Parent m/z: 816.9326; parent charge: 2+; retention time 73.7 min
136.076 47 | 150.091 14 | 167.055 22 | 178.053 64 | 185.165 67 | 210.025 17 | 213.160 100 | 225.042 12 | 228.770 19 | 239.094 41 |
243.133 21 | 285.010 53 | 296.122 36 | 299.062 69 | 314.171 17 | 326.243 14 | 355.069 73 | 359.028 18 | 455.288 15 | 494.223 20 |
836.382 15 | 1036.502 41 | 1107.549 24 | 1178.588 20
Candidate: VILEAASIDRAPTYN 99%
Chemical formula: C72H117N19O24 | Error: -0.8 ppm | Explained intensity: 52% | Bonds covered: 8 of 14 | Organism: Drosophila melanogaster | Order not fixed by the main ion series: V1-I2, S7-I8, D9-A11, P12-T13, Y14-N15
Peak assignments: y2 = 296.122 | y4 = 494.223 | y7 = 836.382 | y9 = 1036.502 | y10 = 1107.549 | y11 = 1178.588 | b2 = 213.160 | b3 = 326.243 | b4 = 455.288 | a2 = 185.165 | internal LE = 243.133 | internal LEA = 314.171 | immonium Y = 136.076

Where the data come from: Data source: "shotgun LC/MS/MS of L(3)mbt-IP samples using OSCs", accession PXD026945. The sample analysed here came from Drosophila melanogaster. Recorded for this sample: strain: ovarian somatic cells (OSC); material: nuclear extract; medium: Shields and Sang M3 insect medium with fly extract and FBS; extract: anti-L(3)mbt immunoprecipitate. The proteins had been digested by trypsin. Spectra were recorded on Q Exactive Plus using HCD fragmentation.